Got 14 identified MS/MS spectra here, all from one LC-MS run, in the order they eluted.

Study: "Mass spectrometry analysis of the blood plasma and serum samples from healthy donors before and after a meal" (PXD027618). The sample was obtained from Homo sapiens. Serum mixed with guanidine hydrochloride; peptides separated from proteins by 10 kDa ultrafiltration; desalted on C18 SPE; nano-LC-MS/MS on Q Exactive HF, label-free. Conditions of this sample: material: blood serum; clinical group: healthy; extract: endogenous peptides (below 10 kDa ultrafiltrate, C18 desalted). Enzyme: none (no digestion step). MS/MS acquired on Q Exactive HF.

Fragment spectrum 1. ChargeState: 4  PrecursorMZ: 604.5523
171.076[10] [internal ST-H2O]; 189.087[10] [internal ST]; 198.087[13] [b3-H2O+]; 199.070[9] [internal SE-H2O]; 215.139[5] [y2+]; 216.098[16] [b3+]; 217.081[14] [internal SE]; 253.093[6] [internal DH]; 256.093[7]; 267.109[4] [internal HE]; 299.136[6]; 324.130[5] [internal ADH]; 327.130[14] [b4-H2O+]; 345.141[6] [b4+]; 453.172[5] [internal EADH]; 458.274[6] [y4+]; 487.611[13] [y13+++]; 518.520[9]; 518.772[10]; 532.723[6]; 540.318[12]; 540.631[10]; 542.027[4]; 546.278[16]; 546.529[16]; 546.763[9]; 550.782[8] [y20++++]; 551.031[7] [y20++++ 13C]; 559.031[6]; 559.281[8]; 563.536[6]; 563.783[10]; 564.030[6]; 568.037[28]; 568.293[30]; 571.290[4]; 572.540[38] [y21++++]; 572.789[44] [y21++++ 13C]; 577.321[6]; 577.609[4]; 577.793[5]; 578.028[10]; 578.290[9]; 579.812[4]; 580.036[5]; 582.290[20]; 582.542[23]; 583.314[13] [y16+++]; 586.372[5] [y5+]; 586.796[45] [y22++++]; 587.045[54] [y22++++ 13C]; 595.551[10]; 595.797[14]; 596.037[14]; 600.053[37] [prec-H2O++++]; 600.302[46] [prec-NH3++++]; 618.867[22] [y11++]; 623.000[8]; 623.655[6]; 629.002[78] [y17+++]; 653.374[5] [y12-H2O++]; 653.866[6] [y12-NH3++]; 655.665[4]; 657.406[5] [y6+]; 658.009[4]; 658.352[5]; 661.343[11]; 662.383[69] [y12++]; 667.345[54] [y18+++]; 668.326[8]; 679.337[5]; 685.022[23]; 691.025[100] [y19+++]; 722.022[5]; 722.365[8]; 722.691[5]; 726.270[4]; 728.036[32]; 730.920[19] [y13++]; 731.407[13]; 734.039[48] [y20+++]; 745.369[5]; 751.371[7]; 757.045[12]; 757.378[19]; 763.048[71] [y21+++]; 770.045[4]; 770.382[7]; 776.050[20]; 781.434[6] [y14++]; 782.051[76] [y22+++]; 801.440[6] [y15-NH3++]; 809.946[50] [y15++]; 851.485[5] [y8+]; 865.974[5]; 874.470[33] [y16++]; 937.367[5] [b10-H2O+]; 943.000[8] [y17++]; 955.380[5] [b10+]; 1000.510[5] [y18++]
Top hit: AGSEADHEGTHSTKRGHAKSRPV [firm, 99%]
Chemical formula: C98H159N37O35; Theoretical neutral mass: 2414.1799 Da; Bond coverage: 17 of 22; Precursor neutral mass: 2414.180 Da

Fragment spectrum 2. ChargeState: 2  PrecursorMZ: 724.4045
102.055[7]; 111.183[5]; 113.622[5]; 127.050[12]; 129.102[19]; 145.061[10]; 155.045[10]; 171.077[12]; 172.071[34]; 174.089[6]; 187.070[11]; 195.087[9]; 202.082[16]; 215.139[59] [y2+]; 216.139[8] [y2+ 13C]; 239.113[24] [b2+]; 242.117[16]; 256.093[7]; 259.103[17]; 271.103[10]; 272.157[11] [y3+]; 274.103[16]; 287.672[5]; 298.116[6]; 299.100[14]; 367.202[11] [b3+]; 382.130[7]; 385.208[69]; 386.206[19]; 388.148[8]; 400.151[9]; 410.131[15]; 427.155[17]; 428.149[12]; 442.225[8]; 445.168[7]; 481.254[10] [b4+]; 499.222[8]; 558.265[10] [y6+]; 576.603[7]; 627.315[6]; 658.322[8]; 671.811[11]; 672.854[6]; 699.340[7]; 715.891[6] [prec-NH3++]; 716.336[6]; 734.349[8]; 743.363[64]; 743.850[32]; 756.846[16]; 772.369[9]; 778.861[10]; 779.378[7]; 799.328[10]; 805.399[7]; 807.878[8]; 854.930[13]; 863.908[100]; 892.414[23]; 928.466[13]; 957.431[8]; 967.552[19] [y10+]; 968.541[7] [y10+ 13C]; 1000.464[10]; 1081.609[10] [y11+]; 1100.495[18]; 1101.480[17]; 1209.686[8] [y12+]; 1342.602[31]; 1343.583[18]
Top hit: THKNPALKAQSGPV [good, 90%]
Chemical formula: C63H106N20O19; Theoretical neutral mass: 1446.7943 Da; Bond coverage: 6 of 13; Precursor neutral mass: 1446.794 Da

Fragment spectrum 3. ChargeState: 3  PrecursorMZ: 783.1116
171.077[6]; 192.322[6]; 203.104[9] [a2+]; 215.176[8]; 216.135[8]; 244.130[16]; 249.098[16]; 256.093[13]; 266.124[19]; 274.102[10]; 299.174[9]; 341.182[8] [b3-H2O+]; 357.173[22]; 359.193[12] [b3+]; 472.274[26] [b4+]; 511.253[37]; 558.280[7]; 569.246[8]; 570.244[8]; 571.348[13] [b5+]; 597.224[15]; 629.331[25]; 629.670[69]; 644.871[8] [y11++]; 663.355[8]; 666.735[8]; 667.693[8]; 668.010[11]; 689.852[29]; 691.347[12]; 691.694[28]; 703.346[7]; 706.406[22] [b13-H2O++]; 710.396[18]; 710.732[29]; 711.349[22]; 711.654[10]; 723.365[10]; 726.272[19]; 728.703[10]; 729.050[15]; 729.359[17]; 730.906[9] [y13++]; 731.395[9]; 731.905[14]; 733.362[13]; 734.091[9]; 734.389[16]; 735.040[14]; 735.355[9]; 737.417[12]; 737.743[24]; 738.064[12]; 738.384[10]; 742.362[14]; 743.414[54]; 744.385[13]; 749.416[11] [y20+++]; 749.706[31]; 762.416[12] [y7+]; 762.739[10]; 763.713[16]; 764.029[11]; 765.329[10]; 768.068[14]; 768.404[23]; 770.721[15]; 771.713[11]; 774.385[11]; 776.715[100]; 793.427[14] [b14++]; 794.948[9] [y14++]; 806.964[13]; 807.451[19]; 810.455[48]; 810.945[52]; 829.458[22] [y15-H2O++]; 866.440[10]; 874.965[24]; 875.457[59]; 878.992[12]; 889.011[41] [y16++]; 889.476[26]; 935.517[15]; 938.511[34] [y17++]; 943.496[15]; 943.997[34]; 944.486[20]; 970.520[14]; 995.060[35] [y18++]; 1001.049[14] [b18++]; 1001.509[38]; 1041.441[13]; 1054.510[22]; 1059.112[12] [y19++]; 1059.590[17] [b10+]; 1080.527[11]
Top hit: TEKLVTSKGDKELRTGKEKVT [good, 90%]
Chemical formula: C100H179N29O35; Theoretical neutral mass: 2346.3118 Da; Bond coverage: 10 of 20; Precursor neutral mass: 2346.313 Da

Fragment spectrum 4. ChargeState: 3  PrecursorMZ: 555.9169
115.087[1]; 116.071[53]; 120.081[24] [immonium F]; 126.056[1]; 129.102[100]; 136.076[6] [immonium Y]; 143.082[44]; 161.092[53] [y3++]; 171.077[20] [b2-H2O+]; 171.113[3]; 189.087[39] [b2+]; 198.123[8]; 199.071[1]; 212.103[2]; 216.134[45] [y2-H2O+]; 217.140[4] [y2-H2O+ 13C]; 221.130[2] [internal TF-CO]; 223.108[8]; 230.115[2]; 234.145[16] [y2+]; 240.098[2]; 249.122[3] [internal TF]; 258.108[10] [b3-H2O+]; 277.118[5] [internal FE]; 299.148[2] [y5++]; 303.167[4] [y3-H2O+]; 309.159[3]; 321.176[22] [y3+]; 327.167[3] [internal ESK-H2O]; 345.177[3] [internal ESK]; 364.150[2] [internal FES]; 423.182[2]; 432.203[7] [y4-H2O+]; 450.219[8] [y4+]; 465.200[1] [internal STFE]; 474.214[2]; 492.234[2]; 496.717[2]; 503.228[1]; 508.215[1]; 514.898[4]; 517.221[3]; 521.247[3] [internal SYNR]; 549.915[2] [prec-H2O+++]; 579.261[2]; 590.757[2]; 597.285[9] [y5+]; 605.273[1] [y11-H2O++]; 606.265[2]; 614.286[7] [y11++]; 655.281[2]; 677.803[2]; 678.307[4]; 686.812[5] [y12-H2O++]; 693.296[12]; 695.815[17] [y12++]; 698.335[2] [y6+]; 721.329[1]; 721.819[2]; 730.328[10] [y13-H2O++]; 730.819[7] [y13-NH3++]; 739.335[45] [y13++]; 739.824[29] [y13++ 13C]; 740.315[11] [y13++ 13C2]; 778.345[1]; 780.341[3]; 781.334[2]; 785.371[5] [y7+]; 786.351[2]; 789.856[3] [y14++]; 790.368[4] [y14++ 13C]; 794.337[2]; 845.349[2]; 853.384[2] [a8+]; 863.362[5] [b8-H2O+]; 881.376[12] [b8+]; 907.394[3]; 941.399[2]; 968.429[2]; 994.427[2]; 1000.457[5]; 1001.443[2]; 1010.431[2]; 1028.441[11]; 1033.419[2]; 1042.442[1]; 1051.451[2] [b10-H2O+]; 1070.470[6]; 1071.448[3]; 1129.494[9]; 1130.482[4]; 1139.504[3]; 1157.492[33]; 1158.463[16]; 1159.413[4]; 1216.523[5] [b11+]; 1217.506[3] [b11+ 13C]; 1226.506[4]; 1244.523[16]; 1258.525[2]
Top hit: STSYNRGDSTFESKS [firm, 99%]
Chemical formula: C68H104N20O29; Theoretical neutral mass: 1664.7278 Da; Bond coverage: 10 of 14; Precursor neutral mass: 1664.729 Da

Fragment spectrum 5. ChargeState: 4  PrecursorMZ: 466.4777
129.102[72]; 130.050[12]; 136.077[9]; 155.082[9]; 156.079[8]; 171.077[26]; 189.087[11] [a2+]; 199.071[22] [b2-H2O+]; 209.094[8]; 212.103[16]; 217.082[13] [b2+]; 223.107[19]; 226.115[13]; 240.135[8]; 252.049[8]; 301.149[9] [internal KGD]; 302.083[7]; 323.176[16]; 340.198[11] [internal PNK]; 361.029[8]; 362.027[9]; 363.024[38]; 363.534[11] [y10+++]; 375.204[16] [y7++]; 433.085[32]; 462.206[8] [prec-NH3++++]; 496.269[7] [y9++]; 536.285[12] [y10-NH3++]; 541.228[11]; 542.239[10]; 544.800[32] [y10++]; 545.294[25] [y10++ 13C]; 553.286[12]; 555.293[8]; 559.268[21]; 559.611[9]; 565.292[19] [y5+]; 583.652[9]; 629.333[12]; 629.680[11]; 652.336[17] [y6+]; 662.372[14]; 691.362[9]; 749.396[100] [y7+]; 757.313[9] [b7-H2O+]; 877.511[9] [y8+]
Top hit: ESEEKGDPNKPSGFRSV [good, 90%]
Chemical formula: C78H123N23O30; Theoretical neutral mass: 1861.8806 Da; Bond coverage: 7 of 16; Precursor neutral mass: 1861.882 Da

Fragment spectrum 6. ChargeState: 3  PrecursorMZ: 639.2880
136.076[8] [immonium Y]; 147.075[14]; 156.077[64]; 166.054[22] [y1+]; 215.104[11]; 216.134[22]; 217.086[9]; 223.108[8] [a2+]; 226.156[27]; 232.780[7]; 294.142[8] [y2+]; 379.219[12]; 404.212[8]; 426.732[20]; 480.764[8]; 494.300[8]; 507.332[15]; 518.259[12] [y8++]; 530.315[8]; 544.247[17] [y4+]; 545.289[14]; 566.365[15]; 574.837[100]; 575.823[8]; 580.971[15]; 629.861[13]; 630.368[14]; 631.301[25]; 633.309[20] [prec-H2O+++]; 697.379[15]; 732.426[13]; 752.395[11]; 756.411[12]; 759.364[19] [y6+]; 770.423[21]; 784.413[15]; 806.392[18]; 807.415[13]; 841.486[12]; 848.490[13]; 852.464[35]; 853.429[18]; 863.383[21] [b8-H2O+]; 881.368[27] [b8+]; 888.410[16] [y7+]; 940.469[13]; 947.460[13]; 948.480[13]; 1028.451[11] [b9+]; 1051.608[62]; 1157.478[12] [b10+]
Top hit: SYNRGDSTFESKSYKM[+15.9949] [good, 90%]
Chemical formula: C81H122N22O30S; Theoretical neutral mass: 1914.8418 Da; Bond coverage: 6 of 15; Precursor neutral mass: 1914.842 Da

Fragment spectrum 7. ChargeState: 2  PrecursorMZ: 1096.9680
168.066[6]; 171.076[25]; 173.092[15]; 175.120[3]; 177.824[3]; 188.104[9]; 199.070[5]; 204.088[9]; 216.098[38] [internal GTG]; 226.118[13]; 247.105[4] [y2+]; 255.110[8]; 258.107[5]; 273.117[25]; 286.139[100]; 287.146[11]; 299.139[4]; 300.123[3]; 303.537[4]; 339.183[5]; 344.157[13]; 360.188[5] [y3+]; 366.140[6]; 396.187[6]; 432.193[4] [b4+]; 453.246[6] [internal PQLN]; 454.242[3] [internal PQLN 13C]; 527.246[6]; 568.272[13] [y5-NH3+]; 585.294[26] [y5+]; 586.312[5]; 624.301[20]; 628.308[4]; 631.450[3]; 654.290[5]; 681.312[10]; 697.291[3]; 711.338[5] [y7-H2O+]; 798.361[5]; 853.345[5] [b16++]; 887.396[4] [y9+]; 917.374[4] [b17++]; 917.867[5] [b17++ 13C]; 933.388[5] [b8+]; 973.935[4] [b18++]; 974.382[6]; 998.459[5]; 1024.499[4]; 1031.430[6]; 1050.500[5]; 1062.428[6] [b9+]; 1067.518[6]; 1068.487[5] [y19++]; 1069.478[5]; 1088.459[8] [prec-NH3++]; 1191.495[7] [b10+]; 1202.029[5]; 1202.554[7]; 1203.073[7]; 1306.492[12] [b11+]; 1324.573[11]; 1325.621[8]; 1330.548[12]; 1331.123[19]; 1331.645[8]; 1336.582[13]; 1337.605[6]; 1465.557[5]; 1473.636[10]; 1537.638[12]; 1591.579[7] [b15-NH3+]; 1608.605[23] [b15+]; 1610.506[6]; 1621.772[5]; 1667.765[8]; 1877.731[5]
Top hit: GMKDDKEEEEDGTGSPQLNN [firm, 99%]
Chemical formula: C86H137N25O40S; Theoretical neutral mass: 2191.9175 Da; Bond coverage: 10 of 19; Precursor neutral mass: 2191.921 Da

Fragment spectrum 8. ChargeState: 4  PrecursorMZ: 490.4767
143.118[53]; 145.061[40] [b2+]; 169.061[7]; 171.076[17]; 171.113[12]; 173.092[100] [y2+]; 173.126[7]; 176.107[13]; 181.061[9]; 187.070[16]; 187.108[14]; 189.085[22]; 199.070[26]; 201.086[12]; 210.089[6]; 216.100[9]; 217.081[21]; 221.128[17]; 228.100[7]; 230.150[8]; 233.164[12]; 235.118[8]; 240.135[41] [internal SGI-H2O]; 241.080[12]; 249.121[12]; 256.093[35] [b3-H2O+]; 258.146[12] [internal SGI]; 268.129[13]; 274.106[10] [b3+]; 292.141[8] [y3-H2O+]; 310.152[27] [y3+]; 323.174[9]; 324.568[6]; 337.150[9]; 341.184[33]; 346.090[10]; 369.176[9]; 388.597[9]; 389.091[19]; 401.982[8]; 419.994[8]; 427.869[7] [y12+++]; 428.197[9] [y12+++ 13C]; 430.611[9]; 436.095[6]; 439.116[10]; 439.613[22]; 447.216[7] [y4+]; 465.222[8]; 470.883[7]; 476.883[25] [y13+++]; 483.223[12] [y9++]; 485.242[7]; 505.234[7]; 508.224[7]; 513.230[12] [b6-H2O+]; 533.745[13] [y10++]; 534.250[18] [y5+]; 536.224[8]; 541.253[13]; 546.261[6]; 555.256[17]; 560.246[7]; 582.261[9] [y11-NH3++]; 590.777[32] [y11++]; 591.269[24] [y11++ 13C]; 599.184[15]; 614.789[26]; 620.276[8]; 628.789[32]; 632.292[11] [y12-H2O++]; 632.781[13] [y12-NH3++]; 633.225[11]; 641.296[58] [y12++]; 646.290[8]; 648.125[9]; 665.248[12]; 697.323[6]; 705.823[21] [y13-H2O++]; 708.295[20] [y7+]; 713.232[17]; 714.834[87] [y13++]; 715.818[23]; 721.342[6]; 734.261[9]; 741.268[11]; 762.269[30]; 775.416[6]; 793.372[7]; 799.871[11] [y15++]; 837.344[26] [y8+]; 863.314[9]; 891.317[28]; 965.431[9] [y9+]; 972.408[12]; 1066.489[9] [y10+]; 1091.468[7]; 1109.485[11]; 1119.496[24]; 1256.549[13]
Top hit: GSESGIFTNTKESSSHHPG [firm, 99%]
Chemical formula: C81H123N25O32; Theoretical neutral mass: 1957.8766 Da; Bond coverage: 14 of 18; Precursor neutral mass: 1957.878 Da

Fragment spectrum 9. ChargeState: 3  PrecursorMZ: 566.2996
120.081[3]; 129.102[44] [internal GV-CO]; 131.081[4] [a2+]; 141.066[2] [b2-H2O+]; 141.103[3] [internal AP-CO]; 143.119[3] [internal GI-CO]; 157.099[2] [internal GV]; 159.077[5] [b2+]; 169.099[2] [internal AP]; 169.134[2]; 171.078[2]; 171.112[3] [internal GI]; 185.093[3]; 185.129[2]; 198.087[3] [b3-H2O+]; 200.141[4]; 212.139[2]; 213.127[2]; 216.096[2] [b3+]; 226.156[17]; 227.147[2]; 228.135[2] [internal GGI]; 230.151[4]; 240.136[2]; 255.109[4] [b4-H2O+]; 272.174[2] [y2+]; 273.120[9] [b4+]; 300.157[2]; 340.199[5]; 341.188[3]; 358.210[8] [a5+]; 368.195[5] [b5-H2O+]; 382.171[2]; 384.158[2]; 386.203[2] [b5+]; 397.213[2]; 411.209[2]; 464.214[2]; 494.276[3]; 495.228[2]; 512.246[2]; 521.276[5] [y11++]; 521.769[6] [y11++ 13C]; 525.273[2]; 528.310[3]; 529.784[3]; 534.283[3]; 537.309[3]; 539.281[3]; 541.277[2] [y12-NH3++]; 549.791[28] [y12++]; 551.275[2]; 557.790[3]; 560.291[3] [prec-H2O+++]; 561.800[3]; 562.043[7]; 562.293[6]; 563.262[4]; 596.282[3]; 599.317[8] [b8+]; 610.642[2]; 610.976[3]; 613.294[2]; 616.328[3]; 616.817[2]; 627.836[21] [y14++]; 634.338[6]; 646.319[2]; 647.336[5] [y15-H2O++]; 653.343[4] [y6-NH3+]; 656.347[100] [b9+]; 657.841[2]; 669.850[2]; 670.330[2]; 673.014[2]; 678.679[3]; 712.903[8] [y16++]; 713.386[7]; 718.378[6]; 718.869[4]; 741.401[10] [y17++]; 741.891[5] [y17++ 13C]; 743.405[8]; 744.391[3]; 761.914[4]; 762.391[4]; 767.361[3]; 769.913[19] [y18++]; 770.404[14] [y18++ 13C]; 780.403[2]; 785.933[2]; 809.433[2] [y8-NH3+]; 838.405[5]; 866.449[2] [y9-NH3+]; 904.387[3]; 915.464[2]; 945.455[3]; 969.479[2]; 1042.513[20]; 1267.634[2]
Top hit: GTGGIGGVGGTGGVGNRAPR [firm, 99%]
Chemical formula: C68H117N27O24; Theoretical neutral mass: 1695.8765 Da; Bond coverage: 8 of 19; Precursor neutral mass: 1695.877 Da

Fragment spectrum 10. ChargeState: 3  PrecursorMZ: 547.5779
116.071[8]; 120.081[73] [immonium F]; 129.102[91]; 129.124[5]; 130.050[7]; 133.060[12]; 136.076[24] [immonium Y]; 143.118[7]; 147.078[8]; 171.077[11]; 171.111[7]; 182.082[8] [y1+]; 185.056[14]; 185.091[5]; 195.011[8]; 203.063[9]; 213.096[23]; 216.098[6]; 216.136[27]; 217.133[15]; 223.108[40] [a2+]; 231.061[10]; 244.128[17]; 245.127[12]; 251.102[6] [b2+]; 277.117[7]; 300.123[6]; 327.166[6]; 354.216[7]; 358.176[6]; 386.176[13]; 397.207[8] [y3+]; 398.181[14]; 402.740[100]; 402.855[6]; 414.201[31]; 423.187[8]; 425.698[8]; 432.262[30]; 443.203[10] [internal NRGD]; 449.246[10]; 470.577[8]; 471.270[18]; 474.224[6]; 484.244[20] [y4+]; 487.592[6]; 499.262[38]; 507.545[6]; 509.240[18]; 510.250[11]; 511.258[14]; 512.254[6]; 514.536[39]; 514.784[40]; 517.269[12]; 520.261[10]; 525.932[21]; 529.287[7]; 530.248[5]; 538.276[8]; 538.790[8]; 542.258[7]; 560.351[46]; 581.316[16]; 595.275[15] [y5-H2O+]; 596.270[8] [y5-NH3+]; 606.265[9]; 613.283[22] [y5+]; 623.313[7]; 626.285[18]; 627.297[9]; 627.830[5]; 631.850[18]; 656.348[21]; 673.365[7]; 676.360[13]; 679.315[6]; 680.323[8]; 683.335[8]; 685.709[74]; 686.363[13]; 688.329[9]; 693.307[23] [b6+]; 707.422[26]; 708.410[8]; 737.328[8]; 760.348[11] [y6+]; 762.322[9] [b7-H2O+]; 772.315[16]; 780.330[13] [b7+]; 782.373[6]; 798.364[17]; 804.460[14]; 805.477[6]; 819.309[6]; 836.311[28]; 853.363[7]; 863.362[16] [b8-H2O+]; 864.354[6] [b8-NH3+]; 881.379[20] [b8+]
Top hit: SYNRGDSTFESKSY [firm, 99%]
Chemical formula: C70H101N19O27; Theoretical neutral mass: 1639.7114 Da; Bond coverage: 8 of 13; Precursor neutral mass: 1639.712 Da
Looks chimeric with: DRNLPSDSQDLGQHG [z=3] - y2+ 213.096, b3+ 386.176, y4+ 398.181, b4+ 499.262, y5+ 511.258, y6+ 626.285

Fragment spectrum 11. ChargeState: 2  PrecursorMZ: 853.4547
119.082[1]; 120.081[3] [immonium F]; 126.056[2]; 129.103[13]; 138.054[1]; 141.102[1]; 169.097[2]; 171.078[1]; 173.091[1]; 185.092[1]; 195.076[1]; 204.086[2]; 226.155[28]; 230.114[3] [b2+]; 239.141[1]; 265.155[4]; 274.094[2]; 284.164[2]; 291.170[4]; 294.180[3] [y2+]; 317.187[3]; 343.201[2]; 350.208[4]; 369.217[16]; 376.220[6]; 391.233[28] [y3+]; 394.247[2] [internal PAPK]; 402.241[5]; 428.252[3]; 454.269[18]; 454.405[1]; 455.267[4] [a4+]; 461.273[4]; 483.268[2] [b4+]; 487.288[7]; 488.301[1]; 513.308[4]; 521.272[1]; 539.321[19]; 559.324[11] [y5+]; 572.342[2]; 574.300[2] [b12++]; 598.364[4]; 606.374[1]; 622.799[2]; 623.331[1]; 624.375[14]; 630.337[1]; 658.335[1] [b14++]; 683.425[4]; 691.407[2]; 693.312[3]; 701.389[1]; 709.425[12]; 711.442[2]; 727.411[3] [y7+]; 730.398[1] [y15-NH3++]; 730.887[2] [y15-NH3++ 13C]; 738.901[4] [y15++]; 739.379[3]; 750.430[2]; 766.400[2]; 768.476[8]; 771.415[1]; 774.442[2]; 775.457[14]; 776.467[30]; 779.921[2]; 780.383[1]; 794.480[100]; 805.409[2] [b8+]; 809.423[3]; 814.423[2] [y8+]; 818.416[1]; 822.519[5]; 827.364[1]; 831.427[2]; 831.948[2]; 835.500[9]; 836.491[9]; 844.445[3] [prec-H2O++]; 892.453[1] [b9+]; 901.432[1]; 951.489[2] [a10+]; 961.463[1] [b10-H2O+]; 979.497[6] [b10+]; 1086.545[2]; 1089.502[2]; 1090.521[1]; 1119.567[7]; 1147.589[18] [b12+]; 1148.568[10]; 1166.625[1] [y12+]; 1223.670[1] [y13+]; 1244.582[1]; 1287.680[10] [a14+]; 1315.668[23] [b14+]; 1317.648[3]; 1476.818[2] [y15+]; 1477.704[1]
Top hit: TQPRGPPASSPAPAPKF [firm, 99%]
Chemical formula: C77H120N22O22; Theoretical neutral mass: 1704.8948 Da; Bond coverage: 9 of 16; Precursor neutral mass: 1704.895 Da

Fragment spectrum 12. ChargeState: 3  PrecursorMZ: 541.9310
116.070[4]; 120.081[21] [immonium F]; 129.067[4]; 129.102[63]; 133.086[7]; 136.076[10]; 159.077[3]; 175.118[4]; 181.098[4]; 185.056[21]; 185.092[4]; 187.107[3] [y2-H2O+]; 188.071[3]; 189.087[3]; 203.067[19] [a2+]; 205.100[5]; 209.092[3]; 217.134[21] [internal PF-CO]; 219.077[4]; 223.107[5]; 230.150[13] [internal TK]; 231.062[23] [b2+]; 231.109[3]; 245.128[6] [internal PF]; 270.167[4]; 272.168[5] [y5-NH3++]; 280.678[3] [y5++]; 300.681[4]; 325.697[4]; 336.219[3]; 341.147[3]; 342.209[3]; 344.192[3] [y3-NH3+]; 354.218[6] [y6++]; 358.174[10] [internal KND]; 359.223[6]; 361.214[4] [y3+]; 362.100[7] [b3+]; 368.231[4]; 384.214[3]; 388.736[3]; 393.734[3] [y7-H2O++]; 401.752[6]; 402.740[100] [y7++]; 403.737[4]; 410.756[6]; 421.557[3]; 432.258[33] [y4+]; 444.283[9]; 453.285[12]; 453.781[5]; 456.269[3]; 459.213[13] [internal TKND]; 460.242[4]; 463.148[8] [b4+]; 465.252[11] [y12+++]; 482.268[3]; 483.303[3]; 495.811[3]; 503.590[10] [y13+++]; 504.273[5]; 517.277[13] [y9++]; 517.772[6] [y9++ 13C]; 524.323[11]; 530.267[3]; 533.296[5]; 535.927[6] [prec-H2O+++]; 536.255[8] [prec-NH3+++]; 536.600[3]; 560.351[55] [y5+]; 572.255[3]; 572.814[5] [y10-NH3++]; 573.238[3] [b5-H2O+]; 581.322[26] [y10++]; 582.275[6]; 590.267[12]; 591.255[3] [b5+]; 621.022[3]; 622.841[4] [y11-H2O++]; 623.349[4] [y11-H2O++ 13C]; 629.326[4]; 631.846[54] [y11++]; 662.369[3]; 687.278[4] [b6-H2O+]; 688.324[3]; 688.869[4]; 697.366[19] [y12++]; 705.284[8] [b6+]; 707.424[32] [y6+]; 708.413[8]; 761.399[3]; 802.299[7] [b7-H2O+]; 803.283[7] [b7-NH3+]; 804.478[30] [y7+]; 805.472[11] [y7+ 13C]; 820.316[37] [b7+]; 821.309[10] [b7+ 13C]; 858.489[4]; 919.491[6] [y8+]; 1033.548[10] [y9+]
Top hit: DDMTKNDPFKARVS [firm, 99%]
Chemical formula: C68H110N20O24S; Theoretical neutral mass: 1622.7723 Da; Bond coverage: 11 of 13; Precursor neutral mass: 1622.771 Da

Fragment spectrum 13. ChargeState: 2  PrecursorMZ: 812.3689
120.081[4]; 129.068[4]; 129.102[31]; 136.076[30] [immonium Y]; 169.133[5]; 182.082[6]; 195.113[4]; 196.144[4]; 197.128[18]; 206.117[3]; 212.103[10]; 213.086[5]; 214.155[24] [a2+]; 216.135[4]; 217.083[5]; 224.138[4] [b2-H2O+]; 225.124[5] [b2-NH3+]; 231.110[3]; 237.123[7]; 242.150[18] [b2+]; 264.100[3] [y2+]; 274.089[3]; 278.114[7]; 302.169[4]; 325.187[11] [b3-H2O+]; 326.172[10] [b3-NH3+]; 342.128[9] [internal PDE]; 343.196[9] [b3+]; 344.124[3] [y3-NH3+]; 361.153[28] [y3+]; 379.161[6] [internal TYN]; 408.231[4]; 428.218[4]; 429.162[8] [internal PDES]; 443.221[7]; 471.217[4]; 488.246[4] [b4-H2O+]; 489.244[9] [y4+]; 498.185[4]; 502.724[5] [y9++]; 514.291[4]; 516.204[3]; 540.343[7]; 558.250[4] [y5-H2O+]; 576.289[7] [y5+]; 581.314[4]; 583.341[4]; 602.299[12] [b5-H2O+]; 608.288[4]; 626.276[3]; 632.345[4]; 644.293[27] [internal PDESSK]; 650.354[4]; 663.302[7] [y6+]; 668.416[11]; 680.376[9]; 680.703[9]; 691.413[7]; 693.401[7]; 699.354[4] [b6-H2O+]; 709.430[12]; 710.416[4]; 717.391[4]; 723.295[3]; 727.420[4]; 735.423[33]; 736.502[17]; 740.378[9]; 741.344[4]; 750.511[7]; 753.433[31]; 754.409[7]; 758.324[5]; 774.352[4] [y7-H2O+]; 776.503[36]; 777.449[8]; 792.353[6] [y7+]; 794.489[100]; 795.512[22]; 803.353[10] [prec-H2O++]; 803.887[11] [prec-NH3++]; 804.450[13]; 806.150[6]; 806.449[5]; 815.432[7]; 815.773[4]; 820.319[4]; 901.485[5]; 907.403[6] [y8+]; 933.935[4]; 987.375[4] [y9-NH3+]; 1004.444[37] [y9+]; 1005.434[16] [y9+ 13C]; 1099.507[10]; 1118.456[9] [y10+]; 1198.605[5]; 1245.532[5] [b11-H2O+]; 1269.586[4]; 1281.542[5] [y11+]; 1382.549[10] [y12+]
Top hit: QLTYNPDESSKPNM [firm, 99%]
Chemical formula: C68H106N18O26S; Theoretical neutral mass: 1622.7246 Da; Bond coverage: 11 of 13; Precursor neutral mass: 1622.723 Da

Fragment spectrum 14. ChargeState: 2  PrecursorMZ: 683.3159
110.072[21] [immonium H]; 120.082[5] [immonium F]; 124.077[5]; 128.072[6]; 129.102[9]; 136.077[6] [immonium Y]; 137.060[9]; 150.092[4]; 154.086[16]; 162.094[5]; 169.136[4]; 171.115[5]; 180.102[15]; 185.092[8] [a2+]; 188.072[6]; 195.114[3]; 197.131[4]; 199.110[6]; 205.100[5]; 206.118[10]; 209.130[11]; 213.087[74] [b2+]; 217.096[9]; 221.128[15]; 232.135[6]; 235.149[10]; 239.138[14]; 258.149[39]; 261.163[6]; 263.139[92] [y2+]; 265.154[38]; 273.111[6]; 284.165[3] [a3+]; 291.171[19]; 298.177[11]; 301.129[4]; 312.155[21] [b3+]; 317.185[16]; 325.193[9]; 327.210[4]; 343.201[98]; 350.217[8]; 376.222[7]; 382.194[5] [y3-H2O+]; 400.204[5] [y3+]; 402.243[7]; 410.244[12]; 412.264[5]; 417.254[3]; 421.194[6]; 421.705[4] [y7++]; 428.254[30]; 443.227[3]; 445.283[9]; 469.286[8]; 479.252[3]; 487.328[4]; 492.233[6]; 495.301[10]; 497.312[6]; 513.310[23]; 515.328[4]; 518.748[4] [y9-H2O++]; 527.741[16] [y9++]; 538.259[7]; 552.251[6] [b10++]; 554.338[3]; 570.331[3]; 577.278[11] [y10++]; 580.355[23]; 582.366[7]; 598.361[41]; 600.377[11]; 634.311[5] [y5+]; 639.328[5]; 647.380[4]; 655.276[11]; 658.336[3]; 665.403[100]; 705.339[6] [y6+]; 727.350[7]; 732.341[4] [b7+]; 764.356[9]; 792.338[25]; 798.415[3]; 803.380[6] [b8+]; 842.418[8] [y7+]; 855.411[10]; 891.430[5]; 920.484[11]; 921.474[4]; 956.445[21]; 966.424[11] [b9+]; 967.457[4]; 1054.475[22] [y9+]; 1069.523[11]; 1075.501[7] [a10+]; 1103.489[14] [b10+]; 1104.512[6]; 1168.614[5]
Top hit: PDVPDHAAYHPF [firm, 99%]
Chemical formula: C64H84N16O18; Theoretical neutral mass: 1364.6149 Da; Bond coverage: 8 of 11; Precursor neutral mass: 1364.617 Da